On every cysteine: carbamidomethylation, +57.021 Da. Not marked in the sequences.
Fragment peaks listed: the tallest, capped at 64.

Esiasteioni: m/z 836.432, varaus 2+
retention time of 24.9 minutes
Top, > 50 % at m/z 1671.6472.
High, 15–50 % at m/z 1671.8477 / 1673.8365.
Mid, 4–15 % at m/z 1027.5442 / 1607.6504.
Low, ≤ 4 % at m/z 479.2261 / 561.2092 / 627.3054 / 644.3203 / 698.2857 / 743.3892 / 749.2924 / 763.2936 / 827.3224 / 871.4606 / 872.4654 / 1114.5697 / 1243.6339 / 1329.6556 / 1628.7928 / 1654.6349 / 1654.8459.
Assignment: TQISQSGVQVDVDAPK
Assignment confidence: highly likely, 90%
Modified residues: none | Molecular formula: C70H118N20O27 | Calculated monoisotopic mass: 1670.8475 Da | Cleavages seen: 6 of 15 | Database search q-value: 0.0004 | Measured neutral mass: 1670.849 Da | Stretches of unproven order: T1-I3, S4-Q5, G7-V8, D11-K16
Annotated peaks: {"627.31": "b6-H2O", "644.32": "y6", "743.39": "y7", "871.46": "y8", "1027.54": "y10", "1114.57": "y11", "1329.66": "y13", "1671.85": "precursor"}

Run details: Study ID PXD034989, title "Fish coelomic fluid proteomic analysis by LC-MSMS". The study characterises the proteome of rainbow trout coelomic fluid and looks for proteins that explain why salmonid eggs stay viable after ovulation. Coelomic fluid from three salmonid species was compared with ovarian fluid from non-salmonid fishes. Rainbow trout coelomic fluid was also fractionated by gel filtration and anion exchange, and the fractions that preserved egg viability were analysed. Sample details: organism: Oncorhynchus mykiss. Digestion: trypsin. For these measurements the instrument was timsTOF Pro.